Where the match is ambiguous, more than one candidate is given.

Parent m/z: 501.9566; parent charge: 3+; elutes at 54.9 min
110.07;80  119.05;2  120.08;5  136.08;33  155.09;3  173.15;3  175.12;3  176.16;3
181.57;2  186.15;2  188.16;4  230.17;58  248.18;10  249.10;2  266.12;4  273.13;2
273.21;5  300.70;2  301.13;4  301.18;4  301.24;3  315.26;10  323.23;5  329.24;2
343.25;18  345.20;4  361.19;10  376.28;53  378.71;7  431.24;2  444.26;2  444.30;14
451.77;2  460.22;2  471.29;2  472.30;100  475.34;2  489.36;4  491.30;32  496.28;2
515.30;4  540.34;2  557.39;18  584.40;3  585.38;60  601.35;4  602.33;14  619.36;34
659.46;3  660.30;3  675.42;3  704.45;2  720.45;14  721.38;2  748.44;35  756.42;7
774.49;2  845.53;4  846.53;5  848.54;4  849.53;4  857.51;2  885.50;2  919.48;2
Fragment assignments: 376.28 y1+, 491.30 y2+, 619.36 y3+, 756.42 y4+, 378.71 y4++, 919.48 y5+, 343.25 b1+, 472.30 b2+, 585.38 b3+, 748.44 b4+, 885.50 b5+, 601.35 y3-H2O+, 602.33 y3-NH3+, 301.18 y3-H2O++, 315.26 a1+, 444.30 a2+, 557.39 a3+, 720.45 a4+, 857.51 a5+, 496.28 precursor-NH3+++, 266.12 internal HQ, 273.13 internal YH-CO, 301.13 internal YH, 110.07 Imm-H, 136.08 Imm-Y, 230.17 tag ion
Candidates:
1. (tmt)-LEIYHQDK(tmt) 0.99
Mods: a TMT 6/10/11-plex tag on the N-terminus and a TMT 6/10/11-plex tag on K8
Calculated monoisotopic mass: 1502.8499 Da
Precursor error: -1.3 ppm
Share of listed intensity explained: 83%
Bond coverage: 7 of 7

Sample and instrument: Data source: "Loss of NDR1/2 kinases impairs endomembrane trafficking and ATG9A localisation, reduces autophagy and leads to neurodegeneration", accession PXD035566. organism=Mus musculus. The sample: strain: C57BL/6J background; material: hippocampus; time: postnatal day 20; extract: total proteome (phospho-enrichment flow-through), high-pH reversed-phase fraction; tmt mix: 5 control and 5 Ndr1/2 double knockout hippocampi; fraction: high-pH fraction 4. Proteolytic enzyme: trypsin. Acquired on Orbitrap Eclipse with HCD.